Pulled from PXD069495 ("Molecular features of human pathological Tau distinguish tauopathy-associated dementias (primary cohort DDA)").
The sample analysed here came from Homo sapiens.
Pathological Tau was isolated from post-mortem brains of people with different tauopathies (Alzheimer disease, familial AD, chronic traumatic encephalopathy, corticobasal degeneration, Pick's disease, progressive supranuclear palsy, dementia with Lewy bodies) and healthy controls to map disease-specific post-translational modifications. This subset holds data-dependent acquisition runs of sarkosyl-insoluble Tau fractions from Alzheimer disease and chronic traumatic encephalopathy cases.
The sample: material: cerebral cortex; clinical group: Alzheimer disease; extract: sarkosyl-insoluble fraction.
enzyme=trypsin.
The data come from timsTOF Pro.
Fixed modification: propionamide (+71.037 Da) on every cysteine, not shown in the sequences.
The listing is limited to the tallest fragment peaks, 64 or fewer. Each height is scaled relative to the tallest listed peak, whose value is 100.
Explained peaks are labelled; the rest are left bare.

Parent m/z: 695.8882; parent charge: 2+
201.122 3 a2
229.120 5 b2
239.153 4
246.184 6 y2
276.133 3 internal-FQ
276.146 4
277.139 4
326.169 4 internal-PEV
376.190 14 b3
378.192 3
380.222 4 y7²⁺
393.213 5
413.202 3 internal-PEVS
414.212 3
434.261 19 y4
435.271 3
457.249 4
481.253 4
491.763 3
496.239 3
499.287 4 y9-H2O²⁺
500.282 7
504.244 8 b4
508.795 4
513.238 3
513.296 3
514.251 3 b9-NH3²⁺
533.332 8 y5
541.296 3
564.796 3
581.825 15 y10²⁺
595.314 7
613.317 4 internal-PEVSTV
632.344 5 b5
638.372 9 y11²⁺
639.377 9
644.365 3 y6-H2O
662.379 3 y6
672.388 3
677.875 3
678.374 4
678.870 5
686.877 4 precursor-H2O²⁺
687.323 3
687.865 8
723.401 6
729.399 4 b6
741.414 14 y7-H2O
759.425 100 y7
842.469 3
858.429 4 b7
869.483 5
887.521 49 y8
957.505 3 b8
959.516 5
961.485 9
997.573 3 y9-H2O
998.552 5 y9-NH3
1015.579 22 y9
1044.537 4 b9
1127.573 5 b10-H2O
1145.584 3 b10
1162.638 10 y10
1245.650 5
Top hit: DLFQKPEVSTVK, 0.99
Theoretical neutral mass: 1389.7504 Da
Precursor mass error: +8.2 ppm
Matched intensity: 72%
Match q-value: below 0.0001
From protein: Heat shock 70 kDa protein 12A (HSPA12A, O43301)
Residues: 465-476
Organism: Homo sapiens
Order taken from the database: V11-K12